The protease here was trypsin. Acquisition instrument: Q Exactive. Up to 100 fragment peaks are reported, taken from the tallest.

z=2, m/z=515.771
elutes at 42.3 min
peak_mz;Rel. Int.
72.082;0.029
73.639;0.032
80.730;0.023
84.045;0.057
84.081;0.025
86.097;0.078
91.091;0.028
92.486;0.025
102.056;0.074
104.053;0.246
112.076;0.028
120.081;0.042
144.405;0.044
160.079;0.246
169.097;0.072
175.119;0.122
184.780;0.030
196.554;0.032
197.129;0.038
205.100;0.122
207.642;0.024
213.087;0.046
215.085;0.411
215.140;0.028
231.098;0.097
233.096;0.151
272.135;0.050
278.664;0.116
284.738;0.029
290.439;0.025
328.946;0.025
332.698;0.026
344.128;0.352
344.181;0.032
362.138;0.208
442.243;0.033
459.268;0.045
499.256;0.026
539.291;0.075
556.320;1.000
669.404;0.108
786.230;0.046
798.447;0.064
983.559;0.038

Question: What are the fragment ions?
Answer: 175.119 [y1+], 459.268 [y4+], 556.320 [y5+], 278.664 [y5++], 669.404 [y6+], 798.447 [y7+], 233.096 [b2+], 362.138 [b3+], 272.135 [y2-NH3+], 442.243 [y4-NH3+], 539.291 [y5-NH3+], 215.085 [b2-H2O+], 344.128 [b3-H2O+], 205.100 [a2+], 169.097 [internal PA], 213.087 [internal TE-H2O], 231.098 [internal TE], 344.181 [internal TEI], 72.082 [Imm-V], 84.045 [Imm-E-H2O], 86.097 [Imm-L/I], 102.056 [Imm-E], 104.053 [Imm-M]

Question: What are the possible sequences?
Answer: MTEIPAVNR (very strong, 99%)

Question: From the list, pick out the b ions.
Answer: b2 and b3.